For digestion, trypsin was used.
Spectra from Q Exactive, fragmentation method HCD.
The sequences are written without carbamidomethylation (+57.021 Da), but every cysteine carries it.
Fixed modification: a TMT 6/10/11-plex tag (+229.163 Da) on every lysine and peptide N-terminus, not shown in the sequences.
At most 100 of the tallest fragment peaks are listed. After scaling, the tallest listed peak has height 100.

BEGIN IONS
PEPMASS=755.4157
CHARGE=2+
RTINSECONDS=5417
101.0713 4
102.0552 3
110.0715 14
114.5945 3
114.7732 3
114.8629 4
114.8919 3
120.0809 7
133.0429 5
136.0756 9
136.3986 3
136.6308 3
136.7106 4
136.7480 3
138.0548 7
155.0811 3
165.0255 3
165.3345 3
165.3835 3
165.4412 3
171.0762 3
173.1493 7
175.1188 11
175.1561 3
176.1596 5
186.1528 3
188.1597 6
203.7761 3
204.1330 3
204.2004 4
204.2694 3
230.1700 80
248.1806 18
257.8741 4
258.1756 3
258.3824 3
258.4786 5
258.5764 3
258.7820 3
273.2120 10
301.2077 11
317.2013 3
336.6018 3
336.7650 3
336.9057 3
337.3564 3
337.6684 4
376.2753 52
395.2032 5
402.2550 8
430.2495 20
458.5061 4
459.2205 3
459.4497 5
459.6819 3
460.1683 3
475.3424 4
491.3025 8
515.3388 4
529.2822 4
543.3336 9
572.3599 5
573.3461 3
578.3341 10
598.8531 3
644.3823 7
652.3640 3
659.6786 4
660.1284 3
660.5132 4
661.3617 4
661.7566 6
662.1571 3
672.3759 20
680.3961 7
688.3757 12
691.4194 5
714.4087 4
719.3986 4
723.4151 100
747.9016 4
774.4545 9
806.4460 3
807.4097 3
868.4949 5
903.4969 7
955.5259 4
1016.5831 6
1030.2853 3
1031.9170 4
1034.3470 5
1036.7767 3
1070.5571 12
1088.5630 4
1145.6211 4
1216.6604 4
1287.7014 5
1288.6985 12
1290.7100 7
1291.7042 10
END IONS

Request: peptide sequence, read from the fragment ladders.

The precursor is at m/z 755.4157, its charge is 2+, and its neutral mass is 1508.817 Da.

Reading the y ions from the C-terminus, with water plus a proton (19.018) as the start:
y1 376.2753: +357.2575 = K(+229.16)
y2 491.3025: +115.0272 = D
y3 578.3341: +87.0316 = S
y4 691.4194: +113.0853 = L/I
Step from the final y ion to the whole peptide (MH+): 818.40 = a gap, left open

b-ion series, N-terminus onward, starting at 1.007 (a proton):
b1 301.2077: +300.2004 = A with the terminal +229.16
b2 430.2495: +129.0418 = E
b3 543.3336: +113.0841 = L/I
b4 672.3759: +129.0423 = E

Joining the ladders at b 672.3759 and y 691.4194: 147.04 = M(+15.99)

The sequence assigned to this spectrum is AELEM(ox)LSDK, and its computed mass is 1508.816 Da. Note that the steps do not separate L from I.

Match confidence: 0.99
Identified fragments:
y1 +K 376.28
y2 +D 491.30
y3 +S 578.33
y4 +L 691.42
b1 +A 301.21
b2 +E 430.25
b3 +L 543.33
b4 +E 672.38
y5-64 774.45
y6-64 903.50
y7-64 1016.58
y8-64 1145.62
b6-64 868.49
b7-64 955.53
b8-64 1070.56
a1 273.21
a2 402.26
a3 515.34
a4 644.38
p-64^2 723.42
E immonium 102.06
intact tag 230.17